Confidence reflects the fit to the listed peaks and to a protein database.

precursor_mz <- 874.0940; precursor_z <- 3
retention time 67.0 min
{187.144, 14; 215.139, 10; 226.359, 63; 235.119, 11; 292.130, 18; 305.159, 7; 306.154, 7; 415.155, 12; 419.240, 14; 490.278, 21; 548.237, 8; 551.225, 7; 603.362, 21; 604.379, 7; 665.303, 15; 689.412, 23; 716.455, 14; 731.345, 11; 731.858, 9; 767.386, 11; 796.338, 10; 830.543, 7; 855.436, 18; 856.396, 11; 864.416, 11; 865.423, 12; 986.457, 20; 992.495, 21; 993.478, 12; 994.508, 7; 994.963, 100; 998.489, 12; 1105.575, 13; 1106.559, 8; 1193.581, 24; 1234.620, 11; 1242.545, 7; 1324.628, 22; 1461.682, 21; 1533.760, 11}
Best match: QFVEKNNDALHMSLESLIC[Carbamidomethyl]ESR
Conf.: strong, 90%
Other possibilities: none close
Modifications: carbamidomethylation on C19; Chemical formula: C110H178N32O38S2; Calculated monoisotopic mass: 2619.2421 Da; Error: +6.9 ppm; Protein match: Unconventional myosin-VI (MYO6, Q9UM54); Position in protein: 592-613; Precursor neutral mass: 2619.260 Da; Termini: one end was not made by the enzyme; Order not shown by the fragments: Q1-K5, N6-L10, S16-I18, C19-R22
Peaks accounted for: y4 at 551.225, y7 at 864.416, y8 at 993.478, y9 at 1106.559, y10 at 1193.581, y11 at 1324.628, y12 at 1461.682, y12 2+ at 731.345, y17 2+ at 994.963, y17-NH3 2+ at 986.457, NNDA internal at 415.155, y7 M+1 at 865.423

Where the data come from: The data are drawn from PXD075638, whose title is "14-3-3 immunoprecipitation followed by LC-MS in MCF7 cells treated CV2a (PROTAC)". The sample is from Homo sapiens. Experimental condition: strain: MCF7; material: cells; extract: pan-14-3-3 immunoprecipitation. Proteolysis: trypsin. Spectra from Orbitrap Exploris 480, fragmentation method HCD.